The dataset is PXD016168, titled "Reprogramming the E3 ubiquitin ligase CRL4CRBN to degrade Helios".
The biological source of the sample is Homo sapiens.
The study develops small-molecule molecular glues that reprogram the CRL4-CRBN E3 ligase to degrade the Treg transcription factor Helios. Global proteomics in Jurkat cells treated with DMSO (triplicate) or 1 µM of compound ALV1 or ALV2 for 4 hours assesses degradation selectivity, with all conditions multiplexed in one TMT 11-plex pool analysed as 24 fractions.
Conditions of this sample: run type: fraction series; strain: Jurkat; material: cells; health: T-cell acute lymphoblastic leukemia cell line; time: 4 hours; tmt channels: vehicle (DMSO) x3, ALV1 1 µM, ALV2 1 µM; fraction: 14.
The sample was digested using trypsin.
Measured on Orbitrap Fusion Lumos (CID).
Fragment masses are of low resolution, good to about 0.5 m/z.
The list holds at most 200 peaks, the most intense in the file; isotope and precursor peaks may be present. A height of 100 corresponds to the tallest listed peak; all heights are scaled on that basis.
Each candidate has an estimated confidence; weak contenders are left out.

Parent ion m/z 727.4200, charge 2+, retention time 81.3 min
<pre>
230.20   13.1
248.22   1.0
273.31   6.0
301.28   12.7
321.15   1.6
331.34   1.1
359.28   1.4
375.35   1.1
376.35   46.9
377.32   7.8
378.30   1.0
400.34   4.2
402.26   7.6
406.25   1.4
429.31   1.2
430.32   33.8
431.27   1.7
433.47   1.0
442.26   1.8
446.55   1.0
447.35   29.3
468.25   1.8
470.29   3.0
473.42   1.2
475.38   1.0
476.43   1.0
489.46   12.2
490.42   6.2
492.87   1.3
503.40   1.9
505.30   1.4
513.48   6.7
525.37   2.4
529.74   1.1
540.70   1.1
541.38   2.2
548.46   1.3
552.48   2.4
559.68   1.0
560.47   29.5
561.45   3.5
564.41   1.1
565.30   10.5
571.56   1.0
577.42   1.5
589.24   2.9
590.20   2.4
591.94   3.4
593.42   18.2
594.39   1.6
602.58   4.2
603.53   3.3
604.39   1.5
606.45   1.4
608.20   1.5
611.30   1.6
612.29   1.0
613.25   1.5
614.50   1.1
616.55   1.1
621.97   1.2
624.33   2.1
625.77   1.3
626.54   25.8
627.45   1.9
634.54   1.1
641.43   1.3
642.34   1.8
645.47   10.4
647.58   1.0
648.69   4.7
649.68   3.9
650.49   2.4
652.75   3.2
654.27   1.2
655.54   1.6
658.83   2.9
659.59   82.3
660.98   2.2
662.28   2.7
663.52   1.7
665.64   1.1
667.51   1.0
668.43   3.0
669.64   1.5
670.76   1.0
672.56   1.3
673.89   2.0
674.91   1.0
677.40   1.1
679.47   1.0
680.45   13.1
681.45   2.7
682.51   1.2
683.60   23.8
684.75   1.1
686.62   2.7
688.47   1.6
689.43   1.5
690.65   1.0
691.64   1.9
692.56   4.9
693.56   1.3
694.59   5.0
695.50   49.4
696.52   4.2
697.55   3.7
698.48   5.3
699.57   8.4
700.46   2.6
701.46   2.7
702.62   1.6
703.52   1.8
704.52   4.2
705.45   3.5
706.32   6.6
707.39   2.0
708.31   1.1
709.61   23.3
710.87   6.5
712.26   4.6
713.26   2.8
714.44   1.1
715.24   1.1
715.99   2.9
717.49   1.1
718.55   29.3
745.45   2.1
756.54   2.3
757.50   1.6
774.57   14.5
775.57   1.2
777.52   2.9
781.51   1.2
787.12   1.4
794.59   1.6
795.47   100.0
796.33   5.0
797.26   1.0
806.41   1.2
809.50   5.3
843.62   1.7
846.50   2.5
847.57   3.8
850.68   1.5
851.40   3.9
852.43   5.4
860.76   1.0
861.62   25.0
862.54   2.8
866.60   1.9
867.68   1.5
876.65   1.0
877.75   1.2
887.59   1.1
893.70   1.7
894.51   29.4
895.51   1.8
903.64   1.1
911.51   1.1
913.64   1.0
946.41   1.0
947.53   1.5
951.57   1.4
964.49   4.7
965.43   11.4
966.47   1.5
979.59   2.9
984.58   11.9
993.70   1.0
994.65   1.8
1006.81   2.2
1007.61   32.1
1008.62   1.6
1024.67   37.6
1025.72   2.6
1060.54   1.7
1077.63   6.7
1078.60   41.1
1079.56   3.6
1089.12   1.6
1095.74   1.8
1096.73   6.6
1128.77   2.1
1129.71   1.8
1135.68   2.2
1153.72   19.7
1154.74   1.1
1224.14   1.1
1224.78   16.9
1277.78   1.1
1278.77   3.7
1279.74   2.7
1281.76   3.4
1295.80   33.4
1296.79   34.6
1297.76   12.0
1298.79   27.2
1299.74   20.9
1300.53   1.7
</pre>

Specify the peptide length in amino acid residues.
The peptide has 9 residues.

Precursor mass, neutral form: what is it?
It is 1452.825 Da, since (m/z − 1.00728) × 2 gives that value.

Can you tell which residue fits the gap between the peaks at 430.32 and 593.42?
The difference is 163.10, which corresponds to tyrosine (Y), residue mass 163.06.

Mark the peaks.
y1 +K(+229.16) 376.35 | y2 +A 447.35 | y3 +L 560.47 | y4 +V 659.59 | y5 +D 774.57 | y6 +S 861.62 | y7 +Y 1024.67 | y8 +E 1153.72 | b1 +(+229.16)-A 301.28 | b2 +E 430.32 | b3 +Y 593.42 | b4 +S 680.45 | b5 +D 795.47 | b6 +V 894.51 | b7 +L 1007.61 | b8 +A 1078.60 | y5-H2O 756.54 | y8-H2O 1135.68 | b5-H2O 777.52 | a1 273.31 | a2 402.26 | a3 565.30 | a7 979.59 | p-H2O^2 718.55 | y1 M+1 377.32 | b2 M+1 431.27 | y3 M+1 561.45 | b3 M+1 594.39 | b4 M+1 681.45 | y5 M+1 775.57 | b5 M+1 796.33 | y6 M+1 862.54 | b6 M+1 895.51 | b7 M+1 1008.62 | y7 M+1 1025.72 | b8 M+1 1079.56 | y8 M+1 1154.74

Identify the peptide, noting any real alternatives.
* (+229.16)-AEYSDVLAK(+229.16) (99%)